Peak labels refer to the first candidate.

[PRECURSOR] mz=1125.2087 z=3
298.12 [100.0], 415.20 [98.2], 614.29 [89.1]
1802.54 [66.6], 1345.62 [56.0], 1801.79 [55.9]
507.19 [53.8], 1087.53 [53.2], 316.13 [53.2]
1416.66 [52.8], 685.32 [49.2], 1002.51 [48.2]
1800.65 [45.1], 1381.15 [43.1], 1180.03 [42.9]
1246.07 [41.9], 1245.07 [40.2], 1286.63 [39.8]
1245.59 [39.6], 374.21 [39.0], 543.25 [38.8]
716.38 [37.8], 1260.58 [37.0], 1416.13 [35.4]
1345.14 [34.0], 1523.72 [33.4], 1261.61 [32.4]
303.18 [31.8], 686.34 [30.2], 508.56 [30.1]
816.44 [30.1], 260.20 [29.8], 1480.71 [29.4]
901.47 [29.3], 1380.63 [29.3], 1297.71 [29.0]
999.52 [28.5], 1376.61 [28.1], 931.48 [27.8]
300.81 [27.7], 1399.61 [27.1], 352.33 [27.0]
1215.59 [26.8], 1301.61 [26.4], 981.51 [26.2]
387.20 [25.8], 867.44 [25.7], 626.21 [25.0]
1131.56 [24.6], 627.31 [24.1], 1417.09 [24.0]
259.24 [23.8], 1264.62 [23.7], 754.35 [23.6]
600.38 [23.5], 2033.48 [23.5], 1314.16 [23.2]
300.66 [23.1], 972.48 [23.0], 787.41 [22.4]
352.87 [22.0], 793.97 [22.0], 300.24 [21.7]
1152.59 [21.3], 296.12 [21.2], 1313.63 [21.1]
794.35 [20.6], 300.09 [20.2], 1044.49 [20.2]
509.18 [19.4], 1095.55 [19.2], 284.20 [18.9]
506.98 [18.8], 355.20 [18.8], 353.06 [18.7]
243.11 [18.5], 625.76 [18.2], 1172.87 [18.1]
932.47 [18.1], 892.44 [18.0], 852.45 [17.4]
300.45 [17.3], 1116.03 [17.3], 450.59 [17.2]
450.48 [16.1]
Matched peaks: 298.12: b2-H2O; 303.18: y2; 316.13: b2; 374.21: y3; 387.20: a3; 415.20: b3; 543.25: b4; 600.38: y5; 614.29: b5; 685.32: b6; 754.35: b7-H2O; 816.44: y7; 867.44: b8-H2O; 931.48: y8; 981.51: b9-NH3; 1002.51: y9; 1131.56: y10; 1180.03: y22-NH3 2+; 1245.07: y23 2+; 1260.58: y11; 1301.61: y24 2+; 1345.14: y25 2+
Likeliest peptide: (ac)-SWVQAASLIQGPGDKGDVFDEEADESLLAQR (high)
Elemental formula: C146H225N39O53
Calculated mass: 3372.6110 Da
Protein: Protein YAE1 homolog (YAE1, Q9NRH1)
Residues: 2-32

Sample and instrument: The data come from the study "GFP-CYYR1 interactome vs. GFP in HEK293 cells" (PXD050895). Species: Homo sapiens. Sample details: strain: HEK293; material: cell lysate; extract: GFP-Trap affinity pull-down. Proteolysis was carried out with trypsin. Peptides were fragmented with HCD and the spectra were recorded on Q Exactive HF-X.